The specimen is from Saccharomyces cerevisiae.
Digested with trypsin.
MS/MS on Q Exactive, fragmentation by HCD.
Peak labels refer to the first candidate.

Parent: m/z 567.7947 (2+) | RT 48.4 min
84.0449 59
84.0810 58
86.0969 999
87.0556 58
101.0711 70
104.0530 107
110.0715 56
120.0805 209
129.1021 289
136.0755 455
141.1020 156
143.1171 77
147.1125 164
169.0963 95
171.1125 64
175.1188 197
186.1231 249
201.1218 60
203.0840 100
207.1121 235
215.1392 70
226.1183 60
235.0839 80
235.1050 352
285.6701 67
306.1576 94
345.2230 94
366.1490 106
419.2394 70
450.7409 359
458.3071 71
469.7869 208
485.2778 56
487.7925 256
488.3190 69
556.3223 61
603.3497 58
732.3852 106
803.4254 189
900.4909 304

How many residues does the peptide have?
Residues: 10.

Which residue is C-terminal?
That is arginine (R).

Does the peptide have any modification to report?
None.

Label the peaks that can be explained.
175.1188 -> y1, 488.3190 -> y4, 603.3497 -> y5, 732.3852 -> y6, 803.4254 -> y7, 900.4909 -> y8, 450.7409 -> y8++, 235.1050 -> b2, 207.1121 -> a2, 141.1020 -> internal PA-CO, 169.0963 -> internal PA, 201.1218 -> internal LS, 84.0449 -> Imm-E-H2O, 86.0969 -> Imm-L/I, 120.0805 -> Imm-F

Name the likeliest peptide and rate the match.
{"FSPAEDILSR": "99%"}

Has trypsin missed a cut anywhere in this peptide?
None.

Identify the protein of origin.
Karyogamy protein KAR9 (KAR9, P32526), residues 228 to 237.